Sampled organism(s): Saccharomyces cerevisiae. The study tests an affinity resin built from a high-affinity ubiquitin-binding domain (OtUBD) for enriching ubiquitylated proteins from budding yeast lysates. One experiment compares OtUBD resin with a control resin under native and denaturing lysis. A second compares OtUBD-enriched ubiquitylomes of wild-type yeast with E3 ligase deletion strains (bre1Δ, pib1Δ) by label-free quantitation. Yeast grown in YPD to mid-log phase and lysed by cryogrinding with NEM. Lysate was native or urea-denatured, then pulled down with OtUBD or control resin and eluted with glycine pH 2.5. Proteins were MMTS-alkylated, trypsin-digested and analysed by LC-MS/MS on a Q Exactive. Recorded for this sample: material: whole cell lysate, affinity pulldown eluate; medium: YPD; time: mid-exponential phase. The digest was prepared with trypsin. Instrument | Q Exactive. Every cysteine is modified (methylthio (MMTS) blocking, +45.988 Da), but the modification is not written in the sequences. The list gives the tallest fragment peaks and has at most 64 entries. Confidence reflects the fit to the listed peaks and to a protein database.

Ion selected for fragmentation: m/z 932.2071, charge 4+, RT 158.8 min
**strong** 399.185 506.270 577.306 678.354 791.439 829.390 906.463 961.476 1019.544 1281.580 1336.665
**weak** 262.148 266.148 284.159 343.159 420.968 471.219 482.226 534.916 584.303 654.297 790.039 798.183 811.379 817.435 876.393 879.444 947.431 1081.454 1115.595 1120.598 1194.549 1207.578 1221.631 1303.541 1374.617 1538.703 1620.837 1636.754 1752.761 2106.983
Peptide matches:
  VNEDSFLRPNDSYVDLLEPSVDTTIDITAPYAR (high, 90%)
Elemental formula: C164H253N41O58
Error: -3.1 ppm
Matched intensity: 70%
Backbone bonds with an ion: 15 of 32
Precursor neutral mass: 3724.799 Da
Order taken from the database: V1-E3, D4-R8, P9-S12, Y13-V14, L16-E18, P19-V21, P30-R33
Explained peaks:
ion	m/z
y4	506.270
y5	577.306
y6	678.354
y7	791.439
y8	906.463
y9	1019.544
y10	1120.598
y11	1221.631
y12	1336.665
b3	343.159
b8	961.476
b12	1374.617
b14	1636.754
b15^2	876.393
b18	2106.983
PSV-H2O internal	266.148
PSV internal	284.159
PSVD internal	399.185